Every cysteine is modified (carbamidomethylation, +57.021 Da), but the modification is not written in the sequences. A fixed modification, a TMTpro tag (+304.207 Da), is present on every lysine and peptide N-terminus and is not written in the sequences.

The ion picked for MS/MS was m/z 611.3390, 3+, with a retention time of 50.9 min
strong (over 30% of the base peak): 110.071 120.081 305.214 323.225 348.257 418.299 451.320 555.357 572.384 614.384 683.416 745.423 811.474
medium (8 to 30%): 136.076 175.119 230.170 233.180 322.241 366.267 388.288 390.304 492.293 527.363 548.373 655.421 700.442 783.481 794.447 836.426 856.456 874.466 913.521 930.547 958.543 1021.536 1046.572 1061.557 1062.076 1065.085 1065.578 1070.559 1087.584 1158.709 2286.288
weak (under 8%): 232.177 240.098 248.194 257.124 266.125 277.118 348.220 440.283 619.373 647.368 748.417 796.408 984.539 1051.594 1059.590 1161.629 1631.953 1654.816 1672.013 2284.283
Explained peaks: 451.320: y1+, 614.384: y2+, 745.423: y3+, 874.466: y4+, 1021.536: y5+, 418.299: b1+, 555.357: b2+, 683.416: b3+, 811.474: b4+, 958.543: b5+, 1087.584: b6+, 856.456: y4-H2O+, 794.447: b4-NH3+, 1070.559: b6-NH3+, 390.304: a1+, 527.363: a2+, 655.421: a3+, 783.481: a4+, 930.547: a5+, 1059.590: a6+, 257.124: internal QQ, 266.125: internal HQ, 277.118: internal FE, 110.071: imm. H, 120.081: imm. F, 136.076: imm. Y, 305.214: whole tag
Top candidate: LHQQFEMYK
Conf.: 99%
Elemental formula: C72[13C]14H132N16[15N]4O21S | Error: +0.2 ppm | Share of listed intensity explained: 66% | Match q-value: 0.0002 | Protein match: Regulating synaptic membrane exocytosis protein 2 (Rims2, Q9JIS1) | Stretches of unproven order: none

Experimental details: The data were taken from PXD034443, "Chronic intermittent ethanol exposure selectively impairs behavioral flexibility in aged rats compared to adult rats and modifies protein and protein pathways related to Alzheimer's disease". Organism of origin: Rattus norvegicus. Sample conditions: material: hippocampus; time: aged (70 weeks old at start); tmt mix: ethanol gavage and water gavage rats; fraction: 10. Proteolysis was carried out with trypsin. MS/MS acquired on Q Exactive HF.